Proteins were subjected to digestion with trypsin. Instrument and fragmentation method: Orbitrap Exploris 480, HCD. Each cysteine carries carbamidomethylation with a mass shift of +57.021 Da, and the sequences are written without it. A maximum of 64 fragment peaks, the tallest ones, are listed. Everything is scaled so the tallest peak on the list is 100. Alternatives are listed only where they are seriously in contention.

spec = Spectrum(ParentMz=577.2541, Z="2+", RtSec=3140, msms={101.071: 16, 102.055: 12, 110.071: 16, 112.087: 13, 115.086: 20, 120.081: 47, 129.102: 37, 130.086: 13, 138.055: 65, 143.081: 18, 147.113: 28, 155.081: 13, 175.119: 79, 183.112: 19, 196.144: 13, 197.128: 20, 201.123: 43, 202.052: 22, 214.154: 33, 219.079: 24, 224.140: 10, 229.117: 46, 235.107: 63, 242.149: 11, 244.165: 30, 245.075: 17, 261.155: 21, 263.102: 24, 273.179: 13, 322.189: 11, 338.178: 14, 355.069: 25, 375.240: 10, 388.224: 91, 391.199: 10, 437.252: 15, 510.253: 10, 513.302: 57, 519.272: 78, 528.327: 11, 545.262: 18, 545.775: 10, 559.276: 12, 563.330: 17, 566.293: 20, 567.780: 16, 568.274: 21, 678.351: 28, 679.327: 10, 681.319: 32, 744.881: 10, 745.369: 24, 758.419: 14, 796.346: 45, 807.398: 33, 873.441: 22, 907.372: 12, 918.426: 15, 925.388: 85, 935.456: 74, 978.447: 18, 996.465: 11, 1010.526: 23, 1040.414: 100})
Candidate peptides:
- LDEDDEVYR, probability 0.50
- IDEDDEVYR, probability 0.50
Peak labels (first sequence): {"102.06": "imm(E)", "112.09": "imm(R-NH3)", "175.12": "y1", "201.12": "a2", "229.12": "b2", "338.18": "y2", "437.25": "y3", "566.29": "y4", "681.32": "y5", "796.35": "y6", "907.37": "y7-H2O", "925.39": "y7", "1040.41": "y8"}